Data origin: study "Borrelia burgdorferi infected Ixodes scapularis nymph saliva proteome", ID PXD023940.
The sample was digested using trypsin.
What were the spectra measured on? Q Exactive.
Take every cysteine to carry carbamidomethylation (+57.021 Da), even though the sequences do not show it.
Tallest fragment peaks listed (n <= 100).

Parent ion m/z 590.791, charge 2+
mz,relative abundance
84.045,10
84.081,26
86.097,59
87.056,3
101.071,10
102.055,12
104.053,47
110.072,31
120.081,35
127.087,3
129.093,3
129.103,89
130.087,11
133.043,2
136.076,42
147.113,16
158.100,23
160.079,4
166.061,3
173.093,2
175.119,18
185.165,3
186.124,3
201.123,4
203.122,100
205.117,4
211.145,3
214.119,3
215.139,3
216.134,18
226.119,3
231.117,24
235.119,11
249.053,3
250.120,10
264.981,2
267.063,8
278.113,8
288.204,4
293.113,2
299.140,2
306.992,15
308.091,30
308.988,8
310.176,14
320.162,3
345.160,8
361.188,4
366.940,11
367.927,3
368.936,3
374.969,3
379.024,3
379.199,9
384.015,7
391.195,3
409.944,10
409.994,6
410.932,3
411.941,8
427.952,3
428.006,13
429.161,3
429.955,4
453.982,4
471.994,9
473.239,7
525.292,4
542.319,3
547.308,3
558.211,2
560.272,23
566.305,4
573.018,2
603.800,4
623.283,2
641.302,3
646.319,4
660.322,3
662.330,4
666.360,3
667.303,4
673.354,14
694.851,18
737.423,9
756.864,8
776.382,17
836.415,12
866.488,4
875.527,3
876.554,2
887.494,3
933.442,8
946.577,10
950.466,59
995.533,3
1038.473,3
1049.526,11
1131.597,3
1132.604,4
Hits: {"MVNYISYYK": "99%"}
Molecular formula: C56H81N11O15S
Theoretical neutral mass: 1179.5634 Da
Bond coverage: 8 of 8
Neutral mass: 1179.567 Da
Residues whose order the peaks leave open: none
Interpreted peaks: 147.11 -> y1; 310.18 -> y2; 473.24 -> y3; 560.27 -> y4; 673.35 -> y5; 836.42 -> y6; 950.47 -> y7; 1049.53 -> y8; 231.12 -> b2; 345.16 -> b3; 129.10 -> y1-H2O; 130.09 -> y1-NH3; 933.44 -> y7-NH3; 203.12 -> a2; 186.12 -> int(VN-CO); 201.12 -> int(IS); 214.12 -> int(VN); 250.12 -> int(NY-CO); 278.11 -> int(NY); 391.20 -> int(NYI); 84.08 -> imm(K-NH3); 86.10 -> imm(L/I); 87.06 -> imm(N); 104.05 -> imm(M); 136.08 -> imm(Y)